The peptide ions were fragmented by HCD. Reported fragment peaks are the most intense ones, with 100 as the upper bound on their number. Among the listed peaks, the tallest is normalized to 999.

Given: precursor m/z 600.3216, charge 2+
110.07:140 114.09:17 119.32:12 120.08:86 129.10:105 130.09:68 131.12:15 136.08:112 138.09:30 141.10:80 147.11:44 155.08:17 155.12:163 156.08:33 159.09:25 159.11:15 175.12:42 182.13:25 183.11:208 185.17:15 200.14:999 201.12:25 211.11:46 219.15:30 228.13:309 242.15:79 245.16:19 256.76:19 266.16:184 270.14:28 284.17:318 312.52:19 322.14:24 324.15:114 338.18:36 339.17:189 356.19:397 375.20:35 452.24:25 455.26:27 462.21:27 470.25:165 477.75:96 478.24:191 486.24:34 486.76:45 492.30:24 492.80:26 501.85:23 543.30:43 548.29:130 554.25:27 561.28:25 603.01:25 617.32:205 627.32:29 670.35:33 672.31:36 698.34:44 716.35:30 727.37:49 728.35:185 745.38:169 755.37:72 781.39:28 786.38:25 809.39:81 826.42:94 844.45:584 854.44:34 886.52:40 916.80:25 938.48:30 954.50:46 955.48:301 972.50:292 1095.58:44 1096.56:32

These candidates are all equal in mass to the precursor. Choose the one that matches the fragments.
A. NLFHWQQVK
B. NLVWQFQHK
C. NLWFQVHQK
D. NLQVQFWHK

Pick D, NLQVQFWHK.

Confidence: almost certain, 99%
Explained peaks: 110.07 [imm. H], 120.08 [imm. F], 129.10 [y1-H2O], 130.09 [y1-NH3], 147.11 [y1], 159.09 [imm. W], 200.14 [a2], 211.11 [b2-NH3], 228.13 [b2], 242.15 [LQ internal], 266.16 [y2-H2O], 284.17 [y2], 324.15 [WH internal], 338.18 [b3-H2O], 339.17 [b3-NH3], 356.19 [b3], 375.20 [VQF internal], 455.26 [b4], 462.21 [QFW internal], 470.25 [y3], 478.24 [y7-NH3²⁺], 486.76 [y7²⁺], 543.30 [y8²⁺], 561.28 [VQFW internal], 617.32 [y4], 728.35 [y5-NH3], 745.38 [y5], 844.45 [y6], 955.48 [y7-NH3], 972.50 [y7]